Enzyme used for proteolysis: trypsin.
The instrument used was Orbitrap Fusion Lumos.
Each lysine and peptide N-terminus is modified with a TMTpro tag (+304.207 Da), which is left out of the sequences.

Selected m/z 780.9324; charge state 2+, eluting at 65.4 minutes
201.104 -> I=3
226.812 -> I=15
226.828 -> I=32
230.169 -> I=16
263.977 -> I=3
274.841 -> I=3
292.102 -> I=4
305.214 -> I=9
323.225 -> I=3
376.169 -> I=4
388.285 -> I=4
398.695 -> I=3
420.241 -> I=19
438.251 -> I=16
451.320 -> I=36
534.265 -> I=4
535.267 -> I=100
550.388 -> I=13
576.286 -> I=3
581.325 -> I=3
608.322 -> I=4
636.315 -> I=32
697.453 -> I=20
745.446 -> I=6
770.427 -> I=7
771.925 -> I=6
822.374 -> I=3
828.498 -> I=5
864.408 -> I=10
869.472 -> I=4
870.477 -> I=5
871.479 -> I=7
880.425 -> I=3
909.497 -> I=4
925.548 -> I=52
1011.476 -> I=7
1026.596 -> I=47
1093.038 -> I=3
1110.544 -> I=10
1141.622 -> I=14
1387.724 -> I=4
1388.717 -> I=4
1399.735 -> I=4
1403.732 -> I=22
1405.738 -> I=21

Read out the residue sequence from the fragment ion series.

The precursor has m/z 780.9324 and charge 2+, which gives a neutral mass of 1559.850 Da.

y ladder as read from the C-terminus, with water plus a proton (19.018) as the base:
y1 451.320: +432.302 = K(+304.21)
y2 550.388: +99.068 = V
y3 697.453: +147.065 = F
y4 828.498: +131.045 = M
y5 925.548: +97.050 = P
y6 1026.596: +101.048 = T
y7 1141.622: +115.026 = a gap consistent with D
Intact peptide (MH+) less the final y ion: 419.24 = D with the terminal +304.21

b ladder (N-terminus first), start = proton (1.007):
b1 420.241: +419.234 = D with the terminal +304.21
b2 535.267: +115.026 = a gap consistent with D
b3 636.315: +101.048 = T
b5 864.408: +228.093 = a gap that fits D + L/I, or E + V, or M + P, or N + N (order open)
b6 1011.476: +147.068 = F
b7 1110.544: +99.068 = V
Going from the last b ion to the whole peptide (MH+ minus water): 432.30 = K(+304.21)

Putting the steps together: D{115.026}TPMFVK. This is not a full sequence.

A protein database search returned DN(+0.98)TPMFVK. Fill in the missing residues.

115.026 = N(+0.98) (calculated 115.027)
Total: 1559.851 Da calculated, 1559.850 Da from the precursor.

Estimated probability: 99%
Labelled peaks: 305.214 -> tag ion, 376.169 -> internal-PMF, 420.241 -> b1+, 451.320 -> y1+, 535.267 -> b2+, 550.388 -> y2+, 608.322 -> a3+, 636.315 -> b3+, 697.453 -> y3+, 771.925 -> precursor-H2O++, 828.498 -> y4+, 864.408 -> b5+, 925.548 -> y5+, 1011.476 -> b6+, 1026.596 -> y6+, 1110.544 -> b7+, 1141.622 -> y7+